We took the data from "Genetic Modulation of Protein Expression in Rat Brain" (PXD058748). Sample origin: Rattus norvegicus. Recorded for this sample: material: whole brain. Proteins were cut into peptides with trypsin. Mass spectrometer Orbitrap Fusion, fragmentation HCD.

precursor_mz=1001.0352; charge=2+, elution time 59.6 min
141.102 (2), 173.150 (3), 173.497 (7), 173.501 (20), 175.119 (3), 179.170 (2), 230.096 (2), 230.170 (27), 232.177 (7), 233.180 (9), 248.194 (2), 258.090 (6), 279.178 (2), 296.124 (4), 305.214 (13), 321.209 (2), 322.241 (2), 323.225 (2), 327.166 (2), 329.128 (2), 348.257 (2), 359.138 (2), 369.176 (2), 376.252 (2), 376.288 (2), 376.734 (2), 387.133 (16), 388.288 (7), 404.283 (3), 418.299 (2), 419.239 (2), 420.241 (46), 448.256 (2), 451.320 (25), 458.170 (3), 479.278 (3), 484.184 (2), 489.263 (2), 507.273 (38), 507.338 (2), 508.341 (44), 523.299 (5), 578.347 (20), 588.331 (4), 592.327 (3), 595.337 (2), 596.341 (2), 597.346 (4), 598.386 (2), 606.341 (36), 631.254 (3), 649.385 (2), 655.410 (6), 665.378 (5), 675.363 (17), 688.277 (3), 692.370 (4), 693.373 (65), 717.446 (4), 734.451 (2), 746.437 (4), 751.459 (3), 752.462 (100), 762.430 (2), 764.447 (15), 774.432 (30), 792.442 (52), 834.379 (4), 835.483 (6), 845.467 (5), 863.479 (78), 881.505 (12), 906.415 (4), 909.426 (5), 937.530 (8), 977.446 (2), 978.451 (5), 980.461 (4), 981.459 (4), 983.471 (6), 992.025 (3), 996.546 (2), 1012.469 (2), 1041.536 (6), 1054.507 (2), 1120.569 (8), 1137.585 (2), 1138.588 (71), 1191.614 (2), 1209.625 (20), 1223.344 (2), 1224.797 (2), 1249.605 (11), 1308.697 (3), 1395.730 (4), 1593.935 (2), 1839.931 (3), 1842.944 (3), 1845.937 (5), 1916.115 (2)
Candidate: (+304.21)-DSVSVAPC(+57.02)EPFGK(+304.21)
Confidence: 99%
Could also be: -
Monoisotopic mass: 2000.0534 Da; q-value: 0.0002; Source protein: Synaptosomal-associated protein 47 (Snap47, Q6P6S0); Residues: 194-206; Neutral mass: 2000.056 Da; Residues whose order the peaks leave open: none
Peaks accounted for:
m/z 752.462: y4
m/z 863.479: b6
m/z 1138.588: y7
m/z 693.373: b4
m/z 792.442: b5
m/z 420.241: b1
m/z 508.341: y2
m/z 507.273: b2
m/z 606.341: b3
m/z 774.432: b5-H2O
m/z 451.320: y1
m/z 1209.625: y8
m/z 578.347: a3
m/z 675.363: b4-H2O
m/z 387.133: PC(+57.02)E internal
m/z 764.447: a5
m/z 305.214: tag ion
m/z 881.505: y5
m/z 1249.605: b9
m/z 1120.569: b8
m/z 1041.536: y6
m/z 655.410: y3
m/z 835.483: a6
m/z 258.090: PC(+57.02) internal
m/z 845.467: b6-H2O
m/z 665.378: a4
m/z 588.331: b3-H2O
m/z 1395.730: y10
m/z 479.278: a2
m/z 631.254: PC(+57.02)EPF internal
m/z 1308.697: y9
m/z 992.025: prec-H2O++
m/z 688.277: PC(+57.02)EPFG internal
m/z 458.170: APC(+57.02)E internal
m/z 329.128: APC(+57.02) internal
m/z 1191.614: y8-H2O
m/z 489.263: b2-H2O
m/z 484.184: PC(+57.02)EP internal
m/z 230.096: PC(+57.02)-CO internal
m/z 734.451: y4-H2O